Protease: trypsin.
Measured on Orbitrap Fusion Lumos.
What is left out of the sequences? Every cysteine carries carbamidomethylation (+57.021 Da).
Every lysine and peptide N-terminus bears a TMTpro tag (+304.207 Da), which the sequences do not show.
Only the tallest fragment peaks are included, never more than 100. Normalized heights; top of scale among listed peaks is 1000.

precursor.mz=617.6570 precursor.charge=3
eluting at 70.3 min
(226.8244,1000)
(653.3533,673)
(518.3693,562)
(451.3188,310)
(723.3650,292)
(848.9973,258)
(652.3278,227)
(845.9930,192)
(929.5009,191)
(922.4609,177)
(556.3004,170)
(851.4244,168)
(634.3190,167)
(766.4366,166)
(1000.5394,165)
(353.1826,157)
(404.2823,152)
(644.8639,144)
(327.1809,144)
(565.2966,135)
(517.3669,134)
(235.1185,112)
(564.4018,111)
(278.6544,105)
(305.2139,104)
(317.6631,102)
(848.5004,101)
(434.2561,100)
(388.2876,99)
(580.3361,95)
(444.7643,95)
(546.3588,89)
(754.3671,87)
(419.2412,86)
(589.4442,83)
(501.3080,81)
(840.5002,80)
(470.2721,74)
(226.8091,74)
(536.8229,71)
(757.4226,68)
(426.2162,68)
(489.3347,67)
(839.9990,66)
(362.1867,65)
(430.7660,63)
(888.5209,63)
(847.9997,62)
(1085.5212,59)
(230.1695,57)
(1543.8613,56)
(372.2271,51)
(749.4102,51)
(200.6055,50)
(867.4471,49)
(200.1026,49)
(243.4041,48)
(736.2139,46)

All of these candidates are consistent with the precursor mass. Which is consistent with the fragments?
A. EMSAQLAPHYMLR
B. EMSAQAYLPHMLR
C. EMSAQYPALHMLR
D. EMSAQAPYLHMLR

EMSAQAYLPHMLR, candidate B.

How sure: 99%
Fragment ions: y5 = 653.3533; b4 = 723.3650; b3 = 652.3278; y7 = 929.5009; b6 = 922.4609; y4 = 556.3004; b5 = 851.4244; b3-H2O = 634.3190; y6 = 766.4366; y8 = 1000.5394; y5 2+ = 327.1809; b2 = 565.2966; y4 2+ = 278.6544; whole tag = 305.2139; b1 = 434.2561; y3 = 419.2412; b7 = 1085.5212; y6-NH3 = 749.4102